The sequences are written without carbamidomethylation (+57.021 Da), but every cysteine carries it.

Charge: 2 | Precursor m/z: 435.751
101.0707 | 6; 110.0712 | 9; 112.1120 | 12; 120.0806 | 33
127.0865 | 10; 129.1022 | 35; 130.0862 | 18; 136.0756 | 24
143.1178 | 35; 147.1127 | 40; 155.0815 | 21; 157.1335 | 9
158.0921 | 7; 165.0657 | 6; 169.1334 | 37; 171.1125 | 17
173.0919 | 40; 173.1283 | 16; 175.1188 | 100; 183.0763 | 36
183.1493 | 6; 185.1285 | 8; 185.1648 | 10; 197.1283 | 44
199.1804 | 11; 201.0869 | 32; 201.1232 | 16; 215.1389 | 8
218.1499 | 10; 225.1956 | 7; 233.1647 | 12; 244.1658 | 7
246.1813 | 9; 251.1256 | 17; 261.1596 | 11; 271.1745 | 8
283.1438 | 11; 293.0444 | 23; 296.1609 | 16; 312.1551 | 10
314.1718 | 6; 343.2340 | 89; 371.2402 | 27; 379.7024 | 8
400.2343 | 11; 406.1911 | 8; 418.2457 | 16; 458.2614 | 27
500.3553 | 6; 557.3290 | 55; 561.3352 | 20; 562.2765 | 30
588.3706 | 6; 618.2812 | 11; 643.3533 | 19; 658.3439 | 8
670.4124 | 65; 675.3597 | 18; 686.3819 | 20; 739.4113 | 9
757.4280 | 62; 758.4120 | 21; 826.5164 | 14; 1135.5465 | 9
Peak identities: 147.1127 is y1 +K; 246.1813 is y2 +V; 343.2340 is y3 +P; 458.2614 is y4 +D; 557.3290 is y5 +V; 670.4124 is y6 +L; 201.0869 is b2 +[Acetyl]-AS; 314.1718 is b3 +L; 129.1022 is y1-H2O; 130.0862 is y1-NH3; 183.0763 is b2-H2O; 296.1609 is b3-H2O; 173.0919 is a2; 312.1551 is int(VDP)
Leading candidate: [Acetyl]-ASLVDPVK - 85%; else something else - 15%
PTMs: acetylation on the N-terminus | Calculated monoisotopic mass: 869.4858 Da | Bonds covered: 6 of 7 | Measured neutral mass: 869.487 Da

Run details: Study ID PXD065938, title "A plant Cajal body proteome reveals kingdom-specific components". Sample: Nicotiana benthamiana. Experimental condition: material: leaf nuclear fractions and isolated Cajal bodies; extract: fluorescence-activated sorted nuclei and particles, crosslink reversed; method: label-free, Orbitrap Exploris 480, top20 HCD; pooled peak list. Digestion enzyme: trypsin. Where isotope peaks gave a fragment's charge, it was converted to its singly charged m/z.